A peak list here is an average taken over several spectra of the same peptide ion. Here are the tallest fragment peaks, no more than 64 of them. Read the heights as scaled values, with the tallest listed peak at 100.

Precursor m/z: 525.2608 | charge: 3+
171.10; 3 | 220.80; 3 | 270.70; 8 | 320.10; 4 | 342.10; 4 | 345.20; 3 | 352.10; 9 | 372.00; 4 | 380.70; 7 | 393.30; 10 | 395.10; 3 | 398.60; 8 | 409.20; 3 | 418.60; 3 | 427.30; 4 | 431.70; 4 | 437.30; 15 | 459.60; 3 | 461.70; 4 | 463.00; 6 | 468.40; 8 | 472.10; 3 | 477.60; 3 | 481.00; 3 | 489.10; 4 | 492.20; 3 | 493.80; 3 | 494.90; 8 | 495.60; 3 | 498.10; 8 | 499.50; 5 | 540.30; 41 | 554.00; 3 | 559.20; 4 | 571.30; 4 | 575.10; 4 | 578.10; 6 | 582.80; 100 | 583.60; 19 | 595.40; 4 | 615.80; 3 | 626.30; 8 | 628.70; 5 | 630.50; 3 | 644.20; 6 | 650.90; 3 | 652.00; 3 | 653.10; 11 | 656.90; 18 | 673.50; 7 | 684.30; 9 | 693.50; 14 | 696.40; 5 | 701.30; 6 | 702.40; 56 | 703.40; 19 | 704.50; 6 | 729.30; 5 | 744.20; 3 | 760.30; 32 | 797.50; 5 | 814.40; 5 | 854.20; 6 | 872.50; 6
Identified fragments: 393.30 [y3 +M(ox)AR], 540.30 [y4 +F], 352.10 [y5++ +Y], 760.30 [y6 +G], 437.30 [y7++ +L], 595.40 [y10++ +NTT], 653.10 [y11++ +D], 702.40 [y12++ +V], 171.10 [b2 +GI], 701.30 [b7], 814.40 [b8 +L], 693.50 [y12-H2O++], 684.30 [b7-NH3]
First choice: GIVDNTTLGYFM(ox)AR - 99%
Modified residues: oxidation on M12 | Formula: C69H108N18O22S | Calculated monoisotopic mass: 1572.7606 Da | Order not shown by the fragments: G1-I2, N5-T7, M12-R14

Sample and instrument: The sample was prepared from Schizosaccharomyces pombe. Fragmentation was carried out by CID. The fragment scans are low resolution (about ±0.5 m/z).